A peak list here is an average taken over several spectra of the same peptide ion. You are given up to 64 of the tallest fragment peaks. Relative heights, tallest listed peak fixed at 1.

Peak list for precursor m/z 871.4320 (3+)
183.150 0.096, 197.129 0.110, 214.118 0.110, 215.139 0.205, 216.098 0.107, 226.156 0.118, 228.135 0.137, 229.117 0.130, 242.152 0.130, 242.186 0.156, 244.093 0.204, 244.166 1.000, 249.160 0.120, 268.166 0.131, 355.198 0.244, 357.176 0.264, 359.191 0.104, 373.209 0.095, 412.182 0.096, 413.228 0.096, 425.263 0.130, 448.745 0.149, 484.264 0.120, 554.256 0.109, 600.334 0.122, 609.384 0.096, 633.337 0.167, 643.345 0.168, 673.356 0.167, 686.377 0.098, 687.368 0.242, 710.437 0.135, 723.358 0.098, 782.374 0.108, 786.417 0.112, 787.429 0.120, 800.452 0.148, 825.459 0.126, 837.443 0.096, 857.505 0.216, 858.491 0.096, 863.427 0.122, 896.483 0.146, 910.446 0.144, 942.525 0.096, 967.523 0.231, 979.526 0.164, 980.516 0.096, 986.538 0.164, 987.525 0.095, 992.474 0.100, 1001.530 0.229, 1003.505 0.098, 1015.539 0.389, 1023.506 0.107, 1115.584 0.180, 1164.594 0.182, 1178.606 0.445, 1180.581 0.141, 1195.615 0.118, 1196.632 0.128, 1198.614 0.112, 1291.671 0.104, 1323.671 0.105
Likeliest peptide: VNKLELNYDNFM[Oxidation]EEFTAILHR
Confidence: fairly confident
Chemical formula: C117H178N30O36S; Share of listed intensity explained: 12%; Bond coverage: 7 of 20; Protein: Tol-Pal system protein TolQ (tolQ, P0ABU9); Residues whose order the peaks leave open: V1-N2, K3-M12, A17-I18, L19-R21
Peak identities: 214.118: b2, 425.263: y3, 609.384: y5, 710.437: y6, 857.505: y7, 986.538: y8, 987.525: y8 iso1, 1115.584: y9, 1198.614: y10-CH4SO

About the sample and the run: The biological material was derived from Escherichia coli. Precursor fragmentation: HCD.